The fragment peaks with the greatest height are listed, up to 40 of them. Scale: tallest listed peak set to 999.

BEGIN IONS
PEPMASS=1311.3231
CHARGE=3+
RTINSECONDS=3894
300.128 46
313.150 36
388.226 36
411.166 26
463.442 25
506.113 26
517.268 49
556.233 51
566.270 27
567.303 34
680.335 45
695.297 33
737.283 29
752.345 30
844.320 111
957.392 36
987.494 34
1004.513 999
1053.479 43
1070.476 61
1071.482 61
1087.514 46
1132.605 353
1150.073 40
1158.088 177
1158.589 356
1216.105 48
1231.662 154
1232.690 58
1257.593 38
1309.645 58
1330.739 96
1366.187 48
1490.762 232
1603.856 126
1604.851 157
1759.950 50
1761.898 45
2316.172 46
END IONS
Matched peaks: [(388.226, "y3 +VNR"), (517.268, "y4 +E"), (680.335, "y5 +Y"), (1004.513, "y8 +PLN"), (1132.605, "y9 +K"), (1231.662, "y10 +V"), (1330.739, "y11 +V"), (1490.762, "y12 +C(cam)"), (1603.856, "y13 +L"), (1759.950, "y15 +GV"), (1158.088, "y20++"), (1309.645, "y23++ +STD"), (1366.187, "y24++ +I"), (1087.514, "b10"), (987.494, "y8-NH3"), (752.345, "b7-NH3"), (1070.476, "b10-NH3"), (300.128, "int. QGN"), (313.150, "int. PNT"), (556.233, "int. PNTNE"), (1071.482, "b10-NH3 isotope"), (1158.589, "y20++ isotope"), (1604.851, "y13 isotope")]
Likeliest peptide: ILQGNENGNFIISTDPNTNEGVLC(cam)VVKPLNYEVNR as its M+1 isotope
Confidence: 90%
Modifications: carbamidomethylation on C24; Chemical formula: C170H272N48O57S; Calculated monoisotopic mass: 3929.9582 Da; Explained intensity: 83%; Cleavages seen: 14 of 34; Protein match: Desmocollin-1 (DSC1, Q08554); Order not fixed by the main ion series: I1-F10, S13-D15, P16-E20, G21-V22, P28-N30, V33-R35

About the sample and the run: Material from Homo sapiens was analysed. Digested with trypsin. How were the ions fragmented? By HCD.